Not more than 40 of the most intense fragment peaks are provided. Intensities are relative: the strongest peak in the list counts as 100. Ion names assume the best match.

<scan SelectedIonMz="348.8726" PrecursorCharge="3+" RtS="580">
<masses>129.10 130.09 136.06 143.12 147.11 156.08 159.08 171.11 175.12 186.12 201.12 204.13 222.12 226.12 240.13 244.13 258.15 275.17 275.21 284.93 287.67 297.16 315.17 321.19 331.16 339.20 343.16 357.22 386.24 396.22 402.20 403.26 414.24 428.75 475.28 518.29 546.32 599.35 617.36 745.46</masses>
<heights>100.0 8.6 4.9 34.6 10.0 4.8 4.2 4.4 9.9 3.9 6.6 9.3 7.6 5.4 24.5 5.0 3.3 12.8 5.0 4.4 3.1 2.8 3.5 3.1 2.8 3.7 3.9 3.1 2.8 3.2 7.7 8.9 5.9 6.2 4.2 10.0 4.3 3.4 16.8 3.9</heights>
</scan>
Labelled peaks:
| m/z | ion |
|---|---|
| 147.11 | y1+ |
| 204.13 | y2+ |
| 275.17 | y3+ |
| 403.26 | y4+ |
| 518.29 | y5+ |
| 617.36 | y6+ |
| 745.46 | y7+ |
| 171.11 | b2+ |
| 129.10 | y1-H2O+ |
| 130.09 | y1-NH3+ |
| 186.12 | y2-H2O+ |
| 258.15 | y3-NH3+ |
| 386.24 | y4-NH3+ |
| 599.35 | y6-H2O+ |
| 428.75 | y8-H2O++ |
| 143.12 | a2+ |
| 315.17 | DKA internal |
| 339.20 | VEK-H2O internal |
| 357.22 | VEK internal |
| 414.24 | VDKA internal |
Peptide: AVEKVDKAGK, firm
Calculated mass: 1043.5975 Da
Precursor error: -1.5 ppm
Explained intensity: 68%
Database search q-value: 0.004
Observed mass: 1043.596 Da
Order taken from the database: A1-V2

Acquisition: Protease for the digest: trypsin. Instrument: Q Exactive; fragmentation: HCD.